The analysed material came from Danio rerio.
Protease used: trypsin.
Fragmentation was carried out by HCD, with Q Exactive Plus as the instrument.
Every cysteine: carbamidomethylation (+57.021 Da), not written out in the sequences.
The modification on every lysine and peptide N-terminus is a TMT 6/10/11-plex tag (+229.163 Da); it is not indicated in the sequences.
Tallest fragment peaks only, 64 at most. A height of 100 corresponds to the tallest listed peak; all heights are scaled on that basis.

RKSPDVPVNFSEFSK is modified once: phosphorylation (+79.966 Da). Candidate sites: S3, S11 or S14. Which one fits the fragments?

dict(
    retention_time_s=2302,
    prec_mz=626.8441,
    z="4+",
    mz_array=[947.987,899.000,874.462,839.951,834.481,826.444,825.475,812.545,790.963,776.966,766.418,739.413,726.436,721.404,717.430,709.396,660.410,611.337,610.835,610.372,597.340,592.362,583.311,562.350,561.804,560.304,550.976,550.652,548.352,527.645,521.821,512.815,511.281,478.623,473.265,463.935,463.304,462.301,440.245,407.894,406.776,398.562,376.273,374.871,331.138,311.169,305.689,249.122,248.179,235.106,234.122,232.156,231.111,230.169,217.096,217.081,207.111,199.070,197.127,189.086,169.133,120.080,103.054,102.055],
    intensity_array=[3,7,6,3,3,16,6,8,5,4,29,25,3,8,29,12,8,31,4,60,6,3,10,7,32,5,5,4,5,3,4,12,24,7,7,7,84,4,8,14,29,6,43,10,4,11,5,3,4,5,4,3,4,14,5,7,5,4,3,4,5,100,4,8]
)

b5^2 at 561.804, b6^2 at 611.337 and b9^2 at 766.418: consistent with S3, not with S11. Looking at y2 at 463.304, b5^2 at 561.804 and y3 at 610.372, the match is with S3, not with S14. The modification lies on S3, hence RKS[Phospho]PDVPVNFSEFSK.

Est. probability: 99%
Ion assignments: 376.273 y1 +K, 463.304 y2 +S, 232.156 y2^2, 610.372 y3 +F, 305.689 y3^2, 739.413 y4 +E, 826.444 y5 +S, 561.804 b5^2, 374.871 b5^3, 611.337 b6^2 +V, 407.894 b6^3, 440.245 b7^3 +P, 709.396 b8^2 +V, 473.265 b8^3, 766.418 b9^2 +N, 511.281 b9^3, 839.951 b10^2 +F, 560.304 b10^3, 947.987 b12^2 +SE, 592.362 y3-18, 721.404 y4-18, 812.545 b3-98, 406.776 b3-98^2, 512.815 b5-98^2, 562.350 b6-98^2, 660.410 b8-98^2, 717.430 b9-98^2, 790.963 b10-98^2, 834.481 b11-98^2, 874.462 b11-18^2, 899.000 b12-98^2, 169.133 internal-VP-28, 189.086 internal-SE-28, 197.127 internal-VP, 199.070 internal-SE-18, 207.111 internal-FS-28, 217.081 internal-SE, 217.096 internal-FS-18, 235.106 internal-FS, 311.169 internal-PVN, 102.055 immonium E, 120.080 immonium F, 230.169 cleaved tag